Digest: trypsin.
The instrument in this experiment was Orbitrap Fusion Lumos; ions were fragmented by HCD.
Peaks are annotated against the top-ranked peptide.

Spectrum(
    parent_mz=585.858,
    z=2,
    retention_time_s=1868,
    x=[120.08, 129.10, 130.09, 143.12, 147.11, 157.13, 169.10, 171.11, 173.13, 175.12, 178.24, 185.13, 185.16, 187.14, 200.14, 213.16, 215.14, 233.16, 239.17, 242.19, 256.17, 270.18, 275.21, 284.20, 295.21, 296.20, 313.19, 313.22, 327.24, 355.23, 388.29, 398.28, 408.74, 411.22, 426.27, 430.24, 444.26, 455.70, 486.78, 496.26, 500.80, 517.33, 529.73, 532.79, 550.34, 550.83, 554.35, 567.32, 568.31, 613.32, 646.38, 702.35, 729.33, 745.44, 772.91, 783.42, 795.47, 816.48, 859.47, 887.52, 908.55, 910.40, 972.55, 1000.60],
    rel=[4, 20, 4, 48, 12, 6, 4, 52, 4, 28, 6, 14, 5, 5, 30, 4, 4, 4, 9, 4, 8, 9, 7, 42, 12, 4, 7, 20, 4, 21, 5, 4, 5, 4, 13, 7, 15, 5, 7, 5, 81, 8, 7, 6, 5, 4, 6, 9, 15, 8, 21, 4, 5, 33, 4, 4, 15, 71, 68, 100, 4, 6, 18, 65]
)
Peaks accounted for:
ion	m/z
y1 +K	147.11
y2 +K	275.21
y3 +L	388.29
y4 +E	517.33
y5 +E	646.38
y6 +V	745.44
y7 +A	816.48
y7++	408.74
y8 +A	887.52
y8++	444.26
y9 +I	1000.60
y9++	500.80
y10++ +V	550.34
b2 +AV	171.11
b3 +I	284.20
b4 +A	355.23
b5 +A	426.27
b8 +VEE	783.42
y1-H2O	129.10
y1-NH3	130.09
a2	143.12
a4	327.24
a5	398.28
int IA-CO	157.13
int IA	185.13
int VI-CO	185.16
int VI	213.16
int LK	242.19
int IAA	256.17
ID: AVIAAVEELKK
Confidence: 99%
PTMs: none
Chemical formula: C53H95N13O16
Monoisotopic mass: 1169.7020 Da
Intensity explained: 66%
Measured neutral mass: 1169.701 Da